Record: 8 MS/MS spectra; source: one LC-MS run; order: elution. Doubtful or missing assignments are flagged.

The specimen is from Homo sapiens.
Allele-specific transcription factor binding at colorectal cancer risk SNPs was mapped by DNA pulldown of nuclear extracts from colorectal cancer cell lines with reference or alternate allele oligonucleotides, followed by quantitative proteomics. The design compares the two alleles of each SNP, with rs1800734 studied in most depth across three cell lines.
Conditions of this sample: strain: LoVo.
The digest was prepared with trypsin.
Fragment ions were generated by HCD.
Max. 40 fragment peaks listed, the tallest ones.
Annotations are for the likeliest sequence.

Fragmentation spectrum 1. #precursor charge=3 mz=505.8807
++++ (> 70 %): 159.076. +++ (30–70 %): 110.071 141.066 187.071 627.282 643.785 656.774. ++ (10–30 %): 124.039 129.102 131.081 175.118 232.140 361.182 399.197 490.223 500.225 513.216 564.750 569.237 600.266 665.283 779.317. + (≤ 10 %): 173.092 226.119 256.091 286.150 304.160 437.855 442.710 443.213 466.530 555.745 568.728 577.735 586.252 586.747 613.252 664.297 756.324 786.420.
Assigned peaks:
  175.12 y1
  232.14 y2
  361.18 y3
  490.22 y4
  627.28 y5
  756.32 y6
  442.71 y7^2
  500.23 y8^2
  564.75 y9^2
  600.27 y10^2
  643.79 y11^2
  555.75 y9-H2O^2
  110.07 imm(H)
  443.21 y7^2 13C
Putative IDs:
1. (+43.01)-GESAEDKEHEEGR, 99%
PTMs: carbamylation on the N-terminus
Protein: Hepatoma-derived growth factor-related protein 2 (HDGFL2, Q7Z4V5)
Location: 611-623
Neutral mass: 1514.620 Da
Order not shown by the fragments: G1-E2

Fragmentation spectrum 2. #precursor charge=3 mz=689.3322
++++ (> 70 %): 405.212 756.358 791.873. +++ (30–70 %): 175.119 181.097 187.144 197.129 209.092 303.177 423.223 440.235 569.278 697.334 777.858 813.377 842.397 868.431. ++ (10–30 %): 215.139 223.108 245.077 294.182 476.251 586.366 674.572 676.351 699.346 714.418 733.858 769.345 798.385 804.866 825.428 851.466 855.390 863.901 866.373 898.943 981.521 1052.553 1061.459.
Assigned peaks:
  175.12 y1
  303.18 y2
  440.24 y3
  569.28 y4
  697.33 y5
  825.43 y6
  756.36 y12^2
  791.87 y13^2
  842.40 y14^2
  898.94 y15^2
  804.87 b14-H2O^2
Putative IDs:
1. (+43.01)-EPLTADEEEALKQEHQR, 80%
2. EPLTADEEEALK(+43.01)QEHQR, 20%
The peaks do not settle the modification site.
Protein: Bromodomain adjacent to zinc finger domain protein 1A (BAZ1A, Q9NRL2)
Location: 768-784
Neutral mass: 2064.975 Da

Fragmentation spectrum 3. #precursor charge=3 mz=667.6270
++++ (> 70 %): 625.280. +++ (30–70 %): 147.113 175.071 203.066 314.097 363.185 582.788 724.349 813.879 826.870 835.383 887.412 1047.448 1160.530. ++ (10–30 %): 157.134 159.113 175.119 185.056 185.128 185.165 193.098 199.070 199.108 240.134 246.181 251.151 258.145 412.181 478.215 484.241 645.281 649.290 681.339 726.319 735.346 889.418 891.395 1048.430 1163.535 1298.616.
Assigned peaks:
  147.11 y1
  363.19 y3
  478.22 y4
  625.28 y5
  724.35 y6
  887.41 y7
  1047.45 y8
  1160.53 y9
  649.29 y10^2
  835.38 y13^2
  203.07 b2
  258.15 y2-H2O
  826.87 y13-NH3^2
  891.40 y14-NH3^2
  185.06 b2-H2O
  314.10 b3-H2O
  175.07 a2
  251.15 internal-HL
Putative IDs:
1. DSESNK(+43.01)HLC(+57.02)YVFDSEK, 90%
2. (+43.01)-DSESNKHLC(+57.02)YVFDSEK, 5%
The peaks do not settle the modification site.
PTMs: carbamylation on K6 and carbamidomethylation on C9
Protein: PTB domain-containing engulfment adapter protein 1 (GULP1, Q9UBP9)
Location: 117-132
Neutral mass: 1999.859 Da
Order not shown by the fragments: D1-S2, S4-K6, S14-E15

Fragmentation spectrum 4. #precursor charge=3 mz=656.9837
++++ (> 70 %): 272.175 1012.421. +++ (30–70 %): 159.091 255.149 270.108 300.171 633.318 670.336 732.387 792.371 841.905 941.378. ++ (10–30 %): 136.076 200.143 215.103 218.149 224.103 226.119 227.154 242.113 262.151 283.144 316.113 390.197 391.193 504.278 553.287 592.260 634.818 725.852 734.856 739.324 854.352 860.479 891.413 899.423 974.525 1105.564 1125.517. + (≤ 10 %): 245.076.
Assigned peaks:
  262.15 y2
  391.19 y3
  504.28 y4
  633.32 y5
  732.39 y6
  860.48 y7
  974.53 y8
  1105.56 y9
  553.29 y9^2
  634.82 y10^2
  670.34 y11^2
  734.86 y12^2
  792.37 y13^2
  841.91 y14^2
  899.42 y15^2
  725.85 y12-H2O^2
  270.11 b2-NH3
  242.11 b4-H2O^2
  215.10 internal-DV
  245.08 internal-DE
  316.11 internal-DEA
  136.08 imm(Y)
Putative IDs:
1. (+43.01)-KDVDEAYMNKVELESR, 99%
PTMs: carbamylation on the N-terminus
Protein: Keratin, type II cytoskeletal 8 (KRT8, P05787)
Location: 198-213
Neutral mass: 1967.929 Da
Order not shown by the fragments: S15-R16
Probable second peptide in the scan: WLASDFSDGDAK (2+), giving y2 218.15, b2 300.17, y4 390.20, y6 592.26, y7 739.32, y8 854.35, y9 941.38, y10 1012.42

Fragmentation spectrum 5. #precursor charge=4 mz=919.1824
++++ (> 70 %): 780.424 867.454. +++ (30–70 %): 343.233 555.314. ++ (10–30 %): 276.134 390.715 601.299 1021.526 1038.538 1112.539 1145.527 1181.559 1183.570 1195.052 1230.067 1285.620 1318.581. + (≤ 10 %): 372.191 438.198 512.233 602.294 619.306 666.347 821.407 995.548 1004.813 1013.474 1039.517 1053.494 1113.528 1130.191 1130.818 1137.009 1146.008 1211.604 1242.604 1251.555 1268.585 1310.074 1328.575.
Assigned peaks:
  343.23 y3
  555.31 y5
  780.42 y7
  390.72 y7^2
  867.45 y8
  1285.62 y11
  619.31 b5
  1195.05 b21^2
  1318.58 b23^2
  666.35 y6-NH3
  1021.53 y9-NH3
  1181.56 y10-NH3
  1268.59 y11-NH3
  372.19 b3-H2O
  601.30 b5-H2O
  1251.56 b11-H2O
  1137.01 b20-NH3^2
  1310.07 b23-NH3^2
  276.13 internal-FQ
  438.20 internal-PQPD
Putative IDs:
1. ELFQTPGHTEESMTDDKITEVSC(+57.02)K(+43.01)SPQPDPVK, 75%
2. (+43.01)-ELFQTPGHTEESMTDDKITEVSC(+57.02)KSPQPDPVK, 10%
The peaks do not settle the modification site.
Protein: Proliferation marker protein Ki-67 (MKI67, P46013)
Location: 1959-1990
Neutral mass: 3672.700 Da

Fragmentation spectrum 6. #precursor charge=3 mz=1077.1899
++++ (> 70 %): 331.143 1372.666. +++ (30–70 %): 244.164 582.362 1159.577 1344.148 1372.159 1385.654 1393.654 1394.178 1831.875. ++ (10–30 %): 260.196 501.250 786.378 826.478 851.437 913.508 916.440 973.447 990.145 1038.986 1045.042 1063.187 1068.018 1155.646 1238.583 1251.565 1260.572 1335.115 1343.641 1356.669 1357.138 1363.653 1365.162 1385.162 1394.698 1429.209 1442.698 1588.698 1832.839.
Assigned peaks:
  244.16 y2
  582.36 y5
  826.48 y7
  913.51 y8
  1155.65 y10
  786.38 y14^2
  1831.88 y16
  916.44 y16^2
  1238.58 y22^2
  1343.64 y24^2
  1372.16 y25^2
  1363.65 y25-NH3^2
  1344.15 y24^2 13C
  1372.67 y25^2 13C
Putative IDs:
1. (+43.01)-MAQLGPISDAKENPYGEDDNKSPFPLQPK, 85%
PTMs: carbamylation on the N-terminus
Protein: Integrator complex subunit 14 (INTS14, Q96SY0)
Location: 366-394
Neutral mass: 3228.548 Da
Order not shown by the fragments: M1-L4, P6-I7, S8-N13, P14-Y15, G16-D19, N20-K21, P23-F24, P25-Q27, P28-K29

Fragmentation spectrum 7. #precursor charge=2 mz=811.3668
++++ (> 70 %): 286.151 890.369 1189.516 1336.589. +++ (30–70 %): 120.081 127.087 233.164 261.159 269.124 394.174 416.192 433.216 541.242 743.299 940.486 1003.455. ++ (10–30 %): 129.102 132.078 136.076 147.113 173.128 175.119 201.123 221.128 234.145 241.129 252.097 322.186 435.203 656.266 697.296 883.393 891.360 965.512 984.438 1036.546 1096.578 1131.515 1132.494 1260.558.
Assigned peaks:
  147.11 y1
  234.15 y2
  394.17 y3
  541.24 y4
  656.27 y5
  743.30 y6
  890.37 y7
  1003.46 y8
  1132.49 y9
  1189.52 y10
  1336.59 y11
  286.15 b2
  433.22 b3
  129.10 y1-H2O
  269.12 b2-NH3
  416.19 b3-NH3
  233.16 internal-LF-CO
  261.16 internal-LF
  120.08 imm(F)
Putative IDs:
1. (+43.01)-NKFGELFSDFC(+57.02)SK, 99%
PTMs: carbamylation on the N-terminus and carbamidomethylation on C11
Protein: Mediator of RNA polymerase II transcription subunit 12 (MED12, Q93074)
Location: 987-999
Neutral mass: 1620.719 Da
Order not shown by the fragments: N1-K2

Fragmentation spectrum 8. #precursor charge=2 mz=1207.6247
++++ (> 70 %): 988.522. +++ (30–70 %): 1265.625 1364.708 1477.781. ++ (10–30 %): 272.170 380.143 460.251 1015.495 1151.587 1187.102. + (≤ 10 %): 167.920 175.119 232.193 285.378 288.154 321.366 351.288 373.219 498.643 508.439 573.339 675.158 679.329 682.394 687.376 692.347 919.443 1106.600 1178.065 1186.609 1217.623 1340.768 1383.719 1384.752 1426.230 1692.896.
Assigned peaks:
  175.12 y1
  272.17 y2
  373.22 y3
  460.25 y4
  573.34 y5
  687.38 y6
  988.52 y9
  1151.59 y10
  1265.63 y11
  1364.71 y12
  1477.78 y13
  1692.90 y15
  919.44 b8-H2O
  380.14 internal-TYD
Putative IDs:
1. (+43.01)-SVTYDLSKLVNYPGFNISTPR, 55%
2. SVTYDLSK(+43.01)LVNYPGFNISTPR, 45%
The peaks do not settle the modification site.
Protein: Zinc finger CCHC domain-containing protein 8 (ZCCHC8, Q6NZY4)
Location: 356-376
Neutral mass: 2413.235 Da